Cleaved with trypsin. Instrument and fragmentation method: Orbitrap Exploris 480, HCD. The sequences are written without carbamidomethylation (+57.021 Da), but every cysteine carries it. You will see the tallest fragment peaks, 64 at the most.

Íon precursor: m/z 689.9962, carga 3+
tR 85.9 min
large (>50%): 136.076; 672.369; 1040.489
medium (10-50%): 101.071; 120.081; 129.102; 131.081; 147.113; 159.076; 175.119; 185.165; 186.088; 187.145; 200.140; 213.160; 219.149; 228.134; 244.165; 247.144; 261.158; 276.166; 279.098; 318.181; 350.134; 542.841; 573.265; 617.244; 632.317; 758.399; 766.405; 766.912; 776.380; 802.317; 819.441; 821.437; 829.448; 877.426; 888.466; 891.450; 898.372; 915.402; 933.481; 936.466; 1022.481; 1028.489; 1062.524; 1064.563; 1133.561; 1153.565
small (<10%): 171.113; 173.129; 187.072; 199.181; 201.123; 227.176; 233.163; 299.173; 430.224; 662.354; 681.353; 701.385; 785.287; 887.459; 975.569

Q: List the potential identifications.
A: ASDDDLANILYTSGTTGEPK
Match confidence: high

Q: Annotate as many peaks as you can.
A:
y1 147.11
y2 244.17
y4 430.22
y6 632.32
y8 776.38
y9 877.43
y10 1040.49
y11 1153.57
b2 159.08
b6 617.24
b8 802.32
b9 915.40
b10 1028.49
y1-H2O 129.10
y10-H2O 1022.48
b8-NH3 785.29
b9-NH3 898.37
a2 131.08
int(LAN) 299.17
immonium Y 136.08
Probably mixed in: VFAENFPIADTR/2 at m/z 690.36, with y1 175.12, b2 247.14, y2 276.17, b3 318.18, y6 672.37, y8 933.48, y9 1062.52, y10 1133.56